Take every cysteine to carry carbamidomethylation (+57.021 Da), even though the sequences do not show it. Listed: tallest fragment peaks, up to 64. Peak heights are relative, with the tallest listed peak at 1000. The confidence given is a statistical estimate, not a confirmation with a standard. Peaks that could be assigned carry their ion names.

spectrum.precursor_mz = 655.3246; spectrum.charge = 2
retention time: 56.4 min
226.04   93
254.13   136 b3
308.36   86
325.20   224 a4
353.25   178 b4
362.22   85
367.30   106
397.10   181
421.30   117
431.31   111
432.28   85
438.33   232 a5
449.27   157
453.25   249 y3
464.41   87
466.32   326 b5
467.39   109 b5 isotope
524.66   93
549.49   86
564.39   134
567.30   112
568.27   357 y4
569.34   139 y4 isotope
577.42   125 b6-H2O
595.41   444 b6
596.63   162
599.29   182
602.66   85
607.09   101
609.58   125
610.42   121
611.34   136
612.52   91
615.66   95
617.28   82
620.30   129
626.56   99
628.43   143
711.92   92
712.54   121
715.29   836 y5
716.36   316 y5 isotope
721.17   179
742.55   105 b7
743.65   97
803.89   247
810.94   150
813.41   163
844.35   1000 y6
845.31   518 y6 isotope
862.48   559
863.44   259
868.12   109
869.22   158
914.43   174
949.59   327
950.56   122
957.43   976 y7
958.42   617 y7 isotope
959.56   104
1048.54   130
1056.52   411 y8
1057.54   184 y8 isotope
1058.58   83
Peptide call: GPVVLEFDS(+27.99)YR (fairly confident, 85%) / something else (doubtful, 15%)
Modified residues: formylation on S9
Molecular formula: C60H88N14O19
Organism: Trypanosoma cruzi
Precursor neutral mass: 1308.635 Da
Residues the ladder does not order: G1-V3, S9-R11

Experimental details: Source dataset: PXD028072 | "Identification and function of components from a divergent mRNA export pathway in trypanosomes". The sample originates from Trypanosoma cruzi Dm28c. Sample details: strain: Dm28c; genotype: wild type. enzyme=trypsin. Tandem mass spectra were obtained on LTQ Orbitrap XL ETD. MS2 resolution: low (0.5 m/z tolerance).